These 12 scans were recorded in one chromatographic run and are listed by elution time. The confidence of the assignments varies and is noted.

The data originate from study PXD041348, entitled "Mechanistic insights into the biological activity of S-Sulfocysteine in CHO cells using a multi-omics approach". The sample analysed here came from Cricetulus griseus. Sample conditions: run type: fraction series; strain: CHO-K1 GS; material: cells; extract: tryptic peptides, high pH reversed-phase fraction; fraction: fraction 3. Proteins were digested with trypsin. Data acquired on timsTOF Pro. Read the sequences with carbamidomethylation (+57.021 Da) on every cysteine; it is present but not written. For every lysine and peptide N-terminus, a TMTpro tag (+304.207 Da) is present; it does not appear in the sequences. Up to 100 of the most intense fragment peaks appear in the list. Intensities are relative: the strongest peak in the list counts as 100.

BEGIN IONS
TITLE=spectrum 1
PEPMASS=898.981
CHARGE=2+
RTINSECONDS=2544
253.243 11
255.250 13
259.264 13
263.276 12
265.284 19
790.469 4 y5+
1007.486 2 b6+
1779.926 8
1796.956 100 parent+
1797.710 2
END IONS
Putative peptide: ASQCQQPAGNK (prob. 60%) / another sequence or form (prob. 40%)

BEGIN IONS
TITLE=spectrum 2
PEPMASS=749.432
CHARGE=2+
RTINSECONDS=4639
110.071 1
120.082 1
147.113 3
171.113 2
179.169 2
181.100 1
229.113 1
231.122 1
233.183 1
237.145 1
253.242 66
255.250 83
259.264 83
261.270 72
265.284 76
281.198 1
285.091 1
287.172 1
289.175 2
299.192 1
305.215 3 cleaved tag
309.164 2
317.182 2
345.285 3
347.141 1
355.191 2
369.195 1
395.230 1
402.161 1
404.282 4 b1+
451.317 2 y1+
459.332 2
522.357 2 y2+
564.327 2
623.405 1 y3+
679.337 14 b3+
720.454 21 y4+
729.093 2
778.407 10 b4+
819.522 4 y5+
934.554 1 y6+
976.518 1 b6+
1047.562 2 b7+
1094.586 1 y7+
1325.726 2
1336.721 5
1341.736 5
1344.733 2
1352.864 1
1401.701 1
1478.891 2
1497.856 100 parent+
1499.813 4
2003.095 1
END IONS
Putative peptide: VCDVPTAK (prob. 90%)

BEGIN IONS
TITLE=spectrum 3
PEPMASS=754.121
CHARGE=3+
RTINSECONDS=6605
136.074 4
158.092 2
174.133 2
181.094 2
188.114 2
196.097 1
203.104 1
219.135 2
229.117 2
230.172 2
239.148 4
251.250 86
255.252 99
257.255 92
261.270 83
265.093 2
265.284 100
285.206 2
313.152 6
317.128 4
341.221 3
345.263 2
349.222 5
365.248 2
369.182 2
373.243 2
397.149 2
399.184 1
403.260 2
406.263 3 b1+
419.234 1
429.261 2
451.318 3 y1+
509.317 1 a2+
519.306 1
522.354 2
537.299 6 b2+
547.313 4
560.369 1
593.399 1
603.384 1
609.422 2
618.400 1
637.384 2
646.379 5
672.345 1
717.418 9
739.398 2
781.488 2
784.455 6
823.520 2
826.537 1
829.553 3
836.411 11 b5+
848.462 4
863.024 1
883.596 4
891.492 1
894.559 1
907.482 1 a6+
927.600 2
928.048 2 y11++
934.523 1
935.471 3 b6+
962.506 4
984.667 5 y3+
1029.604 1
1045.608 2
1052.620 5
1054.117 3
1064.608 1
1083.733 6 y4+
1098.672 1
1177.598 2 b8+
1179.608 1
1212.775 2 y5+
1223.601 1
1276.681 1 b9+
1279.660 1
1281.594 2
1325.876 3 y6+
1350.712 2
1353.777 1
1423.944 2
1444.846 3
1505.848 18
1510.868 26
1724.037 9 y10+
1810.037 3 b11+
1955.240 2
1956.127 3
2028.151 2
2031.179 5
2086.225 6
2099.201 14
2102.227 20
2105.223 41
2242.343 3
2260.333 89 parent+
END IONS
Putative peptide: TMPSDVLEVTKK (prob. 80%) / another sequence or form (prob. 20%)

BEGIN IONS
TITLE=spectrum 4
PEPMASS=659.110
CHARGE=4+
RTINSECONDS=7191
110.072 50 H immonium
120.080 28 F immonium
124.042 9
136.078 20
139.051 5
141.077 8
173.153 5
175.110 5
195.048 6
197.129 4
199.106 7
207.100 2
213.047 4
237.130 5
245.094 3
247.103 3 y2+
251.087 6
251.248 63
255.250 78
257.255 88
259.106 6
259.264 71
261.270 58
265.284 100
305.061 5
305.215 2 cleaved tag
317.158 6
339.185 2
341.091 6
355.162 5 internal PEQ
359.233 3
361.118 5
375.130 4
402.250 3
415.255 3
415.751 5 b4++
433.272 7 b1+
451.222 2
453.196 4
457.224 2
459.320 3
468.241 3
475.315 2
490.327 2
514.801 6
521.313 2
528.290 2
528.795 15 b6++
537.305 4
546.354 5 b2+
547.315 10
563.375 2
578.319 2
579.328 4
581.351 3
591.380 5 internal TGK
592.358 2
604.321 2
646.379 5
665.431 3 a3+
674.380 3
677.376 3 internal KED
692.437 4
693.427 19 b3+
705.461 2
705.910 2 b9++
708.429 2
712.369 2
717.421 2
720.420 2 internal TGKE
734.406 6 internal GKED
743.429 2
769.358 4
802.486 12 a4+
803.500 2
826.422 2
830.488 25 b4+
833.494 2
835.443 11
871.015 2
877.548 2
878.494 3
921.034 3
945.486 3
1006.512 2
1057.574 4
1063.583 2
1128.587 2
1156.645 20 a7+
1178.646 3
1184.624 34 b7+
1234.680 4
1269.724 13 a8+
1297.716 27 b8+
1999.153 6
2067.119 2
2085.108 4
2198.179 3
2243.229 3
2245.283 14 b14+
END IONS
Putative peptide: QLFHPEQLITGKEDAANN (prob. 99%)

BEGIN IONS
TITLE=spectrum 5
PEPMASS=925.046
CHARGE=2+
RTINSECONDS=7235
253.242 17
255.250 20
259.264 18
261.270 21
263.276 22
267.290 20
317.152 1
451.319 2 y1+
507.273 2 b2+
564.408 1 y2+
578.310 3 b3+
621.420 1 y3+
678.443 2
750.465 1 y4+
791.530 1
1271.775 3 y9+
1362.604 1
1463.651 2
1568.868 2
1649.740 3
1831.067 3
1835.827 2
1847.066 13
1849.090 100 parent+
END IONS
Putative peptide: SDAPPLTLEGIK (prob. 90%)

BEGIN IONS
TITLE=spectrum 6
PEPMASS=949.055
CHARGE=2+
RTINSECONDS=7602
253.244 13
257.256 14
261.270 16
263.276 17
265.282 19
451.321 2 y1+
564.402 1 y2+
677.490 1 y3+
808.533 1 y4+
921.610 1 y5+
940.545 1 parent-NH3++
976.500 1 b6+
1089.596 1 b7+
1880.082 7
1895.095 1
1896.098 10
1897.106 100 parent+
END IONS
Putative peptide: NTLNNDIMLIK (prob. 90%)

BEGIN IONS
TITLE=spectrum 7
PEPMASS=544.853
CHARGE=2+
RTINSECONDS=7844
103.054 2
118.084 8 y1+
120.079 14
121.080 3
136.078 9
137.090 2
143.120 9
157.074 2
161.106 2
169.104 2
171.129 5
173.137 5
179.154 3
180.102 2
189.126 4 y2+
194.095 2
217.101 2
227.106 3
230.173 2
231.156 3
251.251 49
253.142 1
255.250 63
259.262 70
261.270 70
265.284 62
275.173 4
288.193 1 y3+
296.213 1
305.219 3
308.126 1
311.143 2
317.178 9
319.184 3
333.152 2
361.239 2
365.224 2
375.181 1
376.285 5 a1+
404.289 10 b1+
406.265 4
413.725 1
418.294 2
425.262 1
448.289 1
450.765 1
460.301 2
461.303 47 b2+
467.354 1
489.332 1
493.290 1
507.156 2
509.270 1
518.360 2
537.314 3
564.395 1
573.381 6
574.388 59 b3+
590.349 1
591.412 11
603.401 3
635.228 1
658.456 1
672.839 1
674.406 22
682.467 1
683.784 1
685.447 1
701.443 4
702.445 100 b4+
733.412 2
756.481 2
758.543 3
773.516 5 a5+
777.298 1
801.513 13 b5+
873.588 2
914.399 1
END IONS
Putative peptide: VGLQVVAV (prob. 98%)

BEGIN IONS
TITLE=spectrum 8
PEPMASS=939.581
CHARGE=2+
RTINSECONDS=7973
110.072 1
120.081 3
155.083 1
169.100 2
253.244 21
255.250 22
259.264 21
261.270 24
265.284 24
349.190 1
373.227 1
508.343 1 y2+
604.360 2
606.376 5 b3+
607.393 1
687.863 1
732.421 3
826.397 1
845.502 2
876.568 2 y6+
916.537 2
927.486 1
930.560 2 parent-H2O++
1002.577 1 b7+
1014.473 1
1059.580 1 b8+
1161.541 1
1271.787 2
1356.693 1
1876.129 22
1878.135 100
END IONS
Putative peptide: SITPAEVGVLVGK (prob. 75%) / another sequence or form (prob. 25%)

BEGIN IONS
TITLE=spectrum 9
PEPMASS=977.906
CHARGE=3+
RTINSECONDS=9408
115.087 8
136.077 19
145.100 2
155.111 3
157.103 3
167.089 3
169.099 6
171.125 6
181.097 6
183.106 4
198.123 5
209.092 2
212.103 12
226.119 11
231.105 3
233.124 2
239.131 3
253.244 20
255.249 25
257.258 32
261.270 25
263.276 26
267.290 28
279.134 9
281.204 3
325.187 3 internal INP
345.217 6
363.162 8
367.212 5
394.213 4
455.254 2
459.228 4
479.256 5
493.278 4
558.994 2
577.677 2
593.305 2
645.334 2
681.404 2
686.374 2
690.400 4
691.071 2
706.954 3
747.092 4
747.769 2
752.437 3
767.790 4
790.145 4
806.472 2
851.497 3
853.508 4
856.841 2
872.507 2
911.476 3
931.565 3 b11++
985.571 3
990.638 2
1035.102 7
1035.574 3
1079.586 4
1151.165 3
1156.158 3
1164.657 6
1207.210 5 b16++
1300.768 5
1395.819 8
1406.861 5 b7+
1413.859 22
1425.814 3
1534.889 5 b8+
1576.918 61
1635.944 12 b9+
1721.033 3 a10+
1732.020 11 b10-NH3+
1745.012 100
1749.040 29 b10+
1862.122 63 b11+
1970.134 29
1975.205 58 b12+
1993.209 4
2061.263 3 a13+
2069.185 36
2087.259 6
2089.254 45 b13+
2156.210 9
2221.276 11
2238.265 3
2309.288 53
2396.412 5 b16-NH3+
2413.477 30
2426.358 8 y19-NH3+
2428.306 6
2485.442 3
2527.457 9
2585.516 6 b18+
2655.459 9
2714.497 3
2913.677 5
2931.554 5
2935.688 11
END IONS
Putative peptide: ALKEENIQTLLINPNIATVQT (prob. 55%) / another sequence or form (prob. 45%)

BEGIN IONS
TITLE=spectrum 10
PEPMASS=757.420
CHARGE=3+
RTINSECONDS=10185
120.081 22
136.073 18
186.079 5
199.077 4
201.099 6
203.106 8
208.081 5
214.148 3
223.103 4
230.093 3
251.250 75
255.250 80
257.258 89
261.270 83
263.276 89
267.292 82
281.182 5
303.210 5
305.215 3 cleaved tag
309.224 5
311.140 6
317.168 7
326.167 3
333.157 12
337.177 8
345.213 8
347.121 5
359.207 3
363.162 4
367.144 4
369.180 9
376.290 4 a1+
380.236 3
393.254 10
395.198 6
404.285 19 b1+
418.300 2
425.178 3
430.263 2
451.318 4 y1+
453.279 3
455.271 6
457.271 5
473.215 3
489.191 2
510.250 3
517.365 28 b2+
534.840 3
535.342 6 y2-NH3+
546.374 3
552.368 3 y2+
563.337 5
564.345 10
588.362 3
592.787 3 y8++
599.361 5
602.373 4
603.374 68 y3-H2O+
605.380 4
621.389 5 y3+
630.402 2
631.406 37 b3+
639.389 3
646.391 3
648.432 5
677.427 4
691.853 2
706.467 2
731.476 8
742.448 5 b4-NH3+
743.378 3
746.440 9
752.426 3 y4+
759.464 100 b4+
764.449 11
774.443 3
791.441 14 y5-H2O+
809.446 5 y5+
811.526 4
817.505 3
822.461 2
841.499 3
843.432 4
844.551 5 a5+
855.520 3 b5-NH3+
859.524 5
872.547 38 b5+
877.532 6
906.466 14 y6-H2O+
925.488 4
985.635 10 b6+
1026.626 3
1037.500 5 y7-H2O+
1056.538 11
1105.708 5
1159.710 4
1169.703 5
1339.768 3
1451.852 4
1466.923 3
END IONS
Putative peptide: VINQILTEMDGMS(-18.01)TK (prob. 75%) / VINQILTEMDGMST(-18.01)K (prob. 5%) / another sequence or form (prob. 20%)
The fragments leave the site open.

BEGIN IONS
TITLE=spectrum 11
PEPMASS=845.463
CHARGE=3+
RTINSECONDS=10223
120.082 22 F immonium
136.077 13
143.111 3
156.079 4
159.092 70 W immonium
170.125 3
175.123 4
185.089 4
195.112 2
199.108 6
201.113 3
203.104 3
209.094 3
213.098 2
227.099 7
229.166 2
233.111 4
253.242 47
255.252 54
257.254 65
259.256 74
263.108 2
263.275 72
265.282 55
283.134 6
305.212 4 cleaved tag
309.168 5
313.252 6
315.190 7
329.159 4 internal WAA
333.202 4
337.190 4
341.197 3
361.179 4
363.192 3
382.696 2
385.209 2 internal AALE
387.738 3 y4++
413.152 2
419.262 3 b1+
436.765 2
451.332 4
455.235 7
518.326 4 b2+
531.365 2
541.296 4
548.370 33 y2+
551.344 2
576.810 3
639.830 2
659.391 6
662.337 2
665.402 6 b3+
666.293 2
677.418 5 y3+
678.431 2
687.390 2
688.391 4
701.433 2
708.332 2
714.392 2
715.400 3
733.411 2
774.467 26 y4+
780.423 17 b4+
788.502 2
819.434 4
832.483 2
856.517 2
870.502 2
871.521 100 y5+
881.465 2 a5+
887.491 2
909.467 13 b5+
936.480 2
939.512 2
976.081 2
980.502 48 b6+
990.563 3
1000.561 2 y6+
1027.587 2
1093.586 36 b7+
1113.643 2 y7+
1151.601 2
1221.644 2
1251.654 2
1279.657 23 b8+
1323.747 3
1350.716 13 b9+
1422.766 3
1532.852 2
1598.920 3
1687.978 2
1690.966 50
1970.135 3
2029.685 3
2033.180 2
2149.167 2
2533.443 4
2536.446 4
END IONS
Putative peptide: NVFDEAIWAALEPPEPK (prob. 75%) / another sequence or form (prob. 25%)

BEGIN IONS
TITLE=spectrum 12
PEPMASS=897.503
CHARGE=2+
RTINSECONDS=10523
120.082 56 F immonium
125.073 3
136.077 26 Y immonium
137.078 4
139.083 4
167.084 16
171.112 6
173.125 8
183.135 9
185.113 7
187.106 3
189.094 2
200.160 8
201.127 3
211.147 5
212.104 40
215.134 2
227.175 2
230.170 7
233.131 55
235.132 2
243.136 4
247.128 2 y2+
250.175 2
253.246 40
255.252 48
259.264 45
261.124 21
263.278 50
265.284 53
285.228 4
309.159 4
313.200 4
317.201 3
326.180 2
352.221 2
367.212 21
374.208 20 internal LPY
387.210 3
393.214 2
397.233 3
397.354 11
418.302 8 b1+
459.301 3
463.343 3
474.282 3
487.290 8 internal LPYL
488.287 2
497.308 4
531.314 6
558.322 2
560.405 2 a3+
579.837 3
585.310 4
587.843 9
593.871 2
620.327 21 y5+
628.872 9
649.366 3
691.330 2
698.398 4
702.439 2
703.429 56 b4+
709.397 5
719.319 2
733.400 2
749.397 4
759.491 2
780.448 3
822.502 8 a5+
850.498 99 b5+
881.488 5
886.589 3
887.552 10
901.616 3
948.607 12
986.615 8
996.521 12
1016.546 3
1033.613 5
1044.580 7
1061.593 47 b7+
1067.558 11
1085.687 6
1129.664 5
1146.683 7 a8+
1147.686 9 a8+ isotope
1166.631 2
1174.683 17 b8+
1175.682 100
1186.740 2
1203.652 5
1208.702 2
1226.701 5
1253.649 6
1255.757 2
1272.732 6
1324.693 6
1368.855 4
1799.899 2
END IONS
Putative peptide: LGLDFPNLPYLID (prob. 50%) / LGLDFPNLPYLLD (prob. 50%)
Mass alone cannot separate the I and L versions.